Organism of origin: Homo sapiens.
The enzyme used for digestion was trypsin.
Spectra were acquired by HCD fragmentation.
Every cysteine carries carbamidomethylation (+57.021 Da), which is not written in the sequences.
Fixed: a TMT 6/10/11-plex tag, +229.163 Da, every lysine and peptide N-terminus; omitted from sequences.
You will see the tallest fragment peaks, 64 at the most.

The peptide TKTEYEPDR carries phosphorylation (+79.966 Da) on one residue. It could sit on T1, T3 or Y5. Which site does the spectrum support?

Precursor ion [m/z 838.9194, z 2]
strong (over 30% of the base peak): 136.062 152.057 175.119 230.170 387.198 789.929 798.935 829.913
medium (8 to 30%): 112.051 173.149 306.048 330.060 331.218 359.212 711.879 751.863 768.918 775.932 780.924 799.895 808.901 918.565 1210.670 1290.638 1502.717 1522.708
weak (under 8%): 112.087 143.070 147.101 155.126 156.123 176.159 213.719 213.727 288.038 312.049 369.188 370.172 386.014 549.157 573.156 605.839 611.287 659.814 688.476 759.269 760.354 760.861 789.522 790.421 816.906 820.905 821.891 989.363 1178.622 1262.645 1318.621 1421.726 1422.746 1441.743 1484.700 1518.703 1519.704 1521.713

Ion evidence (y5 at 759.269, b3 at 789.522 and b4 at 918.565) fits Y5, not T3. Placement on Y5 fits b1 at 331.218, y5 at 759.269 and b4 at 918.565; placement on T1 does not. The site turns out to be Y5: TKTEY(ph)EPDR.

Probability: 99%
Peak identities: 112.087 immonium R-NH3 | 175.119 y1 | 230.170 tag ion | 331.218 b1 | 369.188 y3-H2O | 370.172 y3-NH3 | 387.198 y3 | 688.476 b2 | 751.863 b8^2 | 759.269 y5 | 789.522 b3 | 789.929 prec-H3PO4^2 | 829.913 prec-H2O^2 | 918.565 b4 | 989.363 y7 | 1262.645 a6 | 1290.638 b6 | 1484.700 b8-H2O | 1502.717 b8